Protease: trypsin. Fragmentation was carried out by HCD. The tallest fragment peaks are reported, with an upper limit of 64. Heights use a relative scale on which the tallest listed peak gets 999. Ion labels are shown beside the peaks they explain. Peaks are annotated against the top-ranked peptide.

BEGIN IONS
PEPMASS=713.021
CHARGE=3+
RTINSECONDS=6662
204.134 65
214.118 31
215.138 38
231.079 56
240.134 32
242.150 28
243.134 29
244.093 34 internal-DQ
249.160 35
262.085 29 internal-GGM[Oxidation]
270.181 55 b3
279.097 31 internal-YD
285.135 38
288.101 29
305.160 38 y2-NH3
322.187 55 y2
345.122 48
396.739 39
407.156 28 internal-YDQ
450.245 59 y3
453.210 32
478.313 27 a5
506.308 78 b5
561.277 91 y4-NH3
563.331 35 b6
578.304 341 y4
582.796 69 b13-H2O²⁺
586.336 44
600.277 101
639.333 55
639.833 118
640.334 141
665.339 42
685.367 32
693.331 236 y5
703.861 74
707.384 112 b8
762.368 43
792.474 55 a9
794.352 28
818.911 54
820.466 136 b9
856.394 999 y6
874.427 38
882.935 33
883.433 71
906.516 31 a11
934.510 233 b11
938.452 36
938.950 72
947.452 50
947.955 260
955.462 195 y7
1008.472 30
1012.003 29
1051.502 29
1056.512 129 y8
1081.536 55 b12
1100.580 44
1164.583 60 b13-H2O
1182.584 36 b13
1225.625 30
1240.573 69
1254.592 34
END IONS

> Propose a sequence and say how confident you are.
IGVVHGSGIGGM[Oxidation]TVYDQQFR (prob. 0.99)

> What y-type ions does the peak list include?
y2, y3, y4, y5, y6, y7 and y8.

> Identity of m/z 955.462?
m/z 955.462: y7, the last 7 residues (VYDQQFR), charge 1+.